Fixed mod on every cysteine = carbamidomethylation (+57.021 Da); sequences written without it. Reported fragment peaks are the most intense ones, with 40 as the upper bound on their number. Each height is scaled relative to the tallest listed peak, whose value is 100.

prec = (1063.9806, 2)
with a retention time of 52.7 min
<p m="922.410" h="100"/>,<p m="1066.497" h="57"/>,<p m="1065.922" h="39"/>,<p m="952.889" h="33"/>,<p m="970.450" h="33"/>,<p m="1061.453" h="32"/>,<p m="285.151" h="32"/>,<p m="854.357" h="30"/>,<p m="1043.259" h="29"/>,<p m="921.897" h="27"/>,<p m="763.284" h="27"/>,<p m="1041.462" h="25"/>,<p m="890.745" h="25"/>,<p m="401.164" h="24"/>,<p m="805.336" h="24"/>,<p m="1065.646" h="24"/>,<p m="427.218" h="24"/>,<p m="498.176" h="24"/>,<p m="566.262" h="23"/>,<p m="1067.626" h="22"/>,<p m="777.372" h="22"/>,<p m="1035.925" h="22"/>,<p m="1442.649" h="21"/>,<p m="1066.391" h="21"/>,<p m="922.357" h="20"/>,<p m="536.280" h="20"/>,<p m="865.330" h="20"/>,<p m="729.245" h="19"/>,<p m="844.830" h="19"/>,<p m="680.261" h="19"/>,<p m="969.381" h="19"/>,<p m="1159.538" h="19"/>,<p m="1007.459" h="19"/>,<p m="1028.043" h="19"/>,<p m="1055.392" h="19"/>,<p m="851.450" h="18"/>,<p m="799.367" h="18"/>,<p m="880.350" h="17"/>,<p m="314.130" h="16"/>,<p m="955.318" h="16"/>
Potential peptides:
1) NGLPSESNPYVFNGDFVDR: 0.60
2) other: 0.40
Precursor neutral mass: 2125.947 Da
Peaks accounted for: b3 = 285.151; b10-H2O = 1041.462; y7-NH3 = 805.336; y12 = 1442.649; y4 = 536.280; b8 = 799.367

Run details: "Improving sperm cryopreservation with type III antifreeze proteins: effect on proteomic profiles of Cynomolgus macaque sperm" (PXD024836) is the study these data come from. Sample conditions: organism: Macaca fascicularis; material: sperm. Cleavage enzyme: trypsin. Tandem mass spectra were obtained on timsTOF Pro.